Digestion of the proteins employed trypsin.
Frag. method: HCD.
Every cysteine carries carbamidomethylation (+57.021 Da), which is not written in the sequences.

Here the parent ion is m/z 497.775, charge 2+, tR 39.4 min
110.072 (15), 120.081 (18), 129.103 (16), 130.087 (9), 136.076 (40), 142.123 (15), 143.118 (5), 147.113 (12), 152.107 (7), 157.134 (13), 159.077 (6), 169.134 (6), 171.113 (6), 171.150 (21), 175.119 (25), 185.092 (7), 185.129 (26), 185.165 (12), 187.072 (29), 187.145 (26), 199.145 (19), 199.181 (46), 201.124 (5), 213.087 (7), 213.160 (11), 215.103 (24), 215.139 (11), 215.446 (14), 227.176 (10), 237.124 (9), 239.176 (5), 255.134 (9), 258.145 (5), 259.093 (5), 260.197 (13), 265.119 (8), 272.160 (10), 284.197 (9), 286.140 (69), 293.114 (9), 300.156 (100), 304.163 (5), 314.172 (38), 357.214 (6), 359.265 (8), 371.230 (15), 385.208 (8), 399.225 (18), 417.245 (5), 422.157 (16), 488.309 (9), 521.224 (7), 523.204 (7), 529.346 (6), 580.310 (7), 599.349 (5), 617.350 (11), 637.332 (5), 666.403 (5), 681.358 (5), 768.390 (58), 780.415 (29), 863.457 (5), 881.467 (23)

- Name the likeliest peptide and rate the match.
  TLYEDLLK
Confidence: probable, 95%

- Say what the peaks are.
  [(136.076, "immonium Y"), (780.415, "y6"), (187.145, "a2"), (129.103, "y1-H2O"), (260.197, "y2"), (147.113, "y1"), (617.350, "y5"), (215.139, "b2"), (130.087, "y1-NH3"), (488.309, "y4")]

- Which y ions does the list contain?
  y1, y2, y4, y5 and y6.

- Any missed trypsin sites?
  Missed sites: 0.

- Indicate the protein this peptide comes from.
  Uncharacterized protein isoform X1 (LOC137489834, A0AC58H975, Danio rerio), residues 280 to 287.